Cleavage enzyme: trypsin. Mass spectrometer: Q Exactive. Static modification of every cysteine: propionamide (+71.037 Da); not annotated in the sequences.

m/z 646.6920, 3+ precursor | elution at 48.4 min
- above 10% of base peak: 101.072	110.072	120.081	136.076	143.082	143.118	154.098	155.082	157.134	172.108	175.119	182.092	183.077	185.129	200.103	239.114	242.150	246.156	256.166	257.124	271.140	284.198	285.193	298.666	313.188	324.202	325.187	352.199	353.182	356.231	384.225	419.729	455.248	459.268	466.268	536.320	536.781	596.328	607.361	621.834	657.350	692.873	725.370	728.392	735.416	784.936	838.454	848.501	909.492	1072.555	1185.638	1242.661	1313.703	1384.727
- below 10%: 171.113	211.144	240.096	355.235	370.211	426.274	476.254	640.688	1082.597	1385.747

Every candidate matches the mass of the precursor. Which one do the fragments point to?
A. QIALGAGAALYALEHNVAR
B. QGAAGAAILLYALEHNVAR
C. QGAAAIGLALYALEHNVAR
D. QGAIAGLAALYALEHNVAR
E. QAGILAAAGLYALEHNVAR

Select E (QAGILAAAGLYALEHNVAR). Ion types: b and y; matched: 19 for A, 14 for B, 14 for C, 16 for D and 24 for E.

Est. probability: 99%
Fragment annotation: 175.119 [y1] | 246.156 [y2] | 459.268 [y4] | 596.328 [y5] | 298.666 [y5++] | 725.370 [y6] | 838.454 [y7] | 419.729 [y7++] | 909.492 [y8] | 455.248 [y8++] | 1072.555 [y9] | 536.781 [y9++] | 1185.638 [y10] | 1242.661 [y11] | 621.834 [y11++] | 1313.703 [y12] | 657.350 [y12++] | 1384.727 [y13] | 692.873 [y13++] | 728.392 [y14++] | 784.936 [y15++] | 200.103 [b2] | 257.124 [b3] | 370.211 [b4] | 182.092 [b2-H2O] | 183.077 [b2-NH3] | 239.114 [b3-H2O] | 240.096 [b3-NH3] | 352.199 [b4-H2O] | 353.182 [b4-NH3] | 466.268 [b5-NH3] | 536.320 [b6-H2O] | 607.361 [b7-H2O] | 735.416 [b9-H2O] | 848.501 [b10-H2O] | 1082.597 [b12-H2O] | 101.072 [a1] | 172.108 [a2] | 640.688 [prec-H2O+++] | 143.082 [internal AA] | 143.118 [internal GI-CO] | 157.134 [internal LA-CO] | 171.113 [internal GI] | 185.129 [internal LA] | 242.150 [internal AGI] | 256.166 [internal LAA] | 271.140 [internal AAAG] | 284.198 [internal GIL] | 313.188 [internal AAGL] | 355.235 [internal AGIL] | 110.072 [Imm-H] | 136.076 [Imm-Y]